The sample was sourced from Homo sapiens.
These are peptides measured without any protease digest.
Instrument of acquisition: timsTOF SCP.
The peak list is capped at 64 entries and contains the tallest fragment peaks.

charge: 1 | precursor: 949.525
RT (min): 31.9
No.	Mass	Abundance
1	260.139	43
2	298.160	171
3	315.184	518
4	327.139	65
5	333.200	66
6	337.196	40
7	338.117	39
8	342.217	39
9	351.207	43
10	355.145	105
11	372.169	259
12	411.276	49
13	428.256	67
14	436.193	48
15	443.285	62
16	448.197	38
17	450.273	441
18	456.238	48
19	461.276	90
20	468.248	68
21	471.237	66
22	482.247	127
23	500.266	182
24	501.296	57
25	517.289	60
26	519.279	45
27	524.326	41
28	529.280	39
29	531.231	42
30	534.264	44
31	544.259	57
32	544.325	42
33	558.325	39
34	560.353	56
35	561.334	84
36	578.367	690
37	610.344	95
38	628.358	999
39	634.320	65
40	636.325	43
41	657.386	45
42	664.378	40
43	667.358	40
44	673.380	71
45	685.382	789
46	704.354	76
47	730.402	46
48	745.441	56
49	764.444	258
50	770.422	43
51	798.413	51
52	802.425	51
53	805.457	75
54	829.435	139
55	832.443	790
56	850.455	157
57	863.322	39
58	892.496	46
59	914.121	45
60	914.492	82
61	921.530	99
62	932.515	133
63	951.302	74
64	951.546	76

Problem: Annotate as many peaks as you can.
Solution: 315.184 = int(WK); 372.169 = b3; 450.273 = y4; 482.247 = b4-H2O; 500.266 = b4; 561.334 = y5-NH3; 578.367 = y5; 610.344 = b5-H2O; 628.358 = b5; 657.386 = a6; 667.358 = b6-H2O; 685.382 = b6; 764.444 = y6; 832.443 = b7; 892.496 = y7; 932.515 = precursor-NH3

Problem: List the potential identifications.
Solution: GQWKKGFV, firm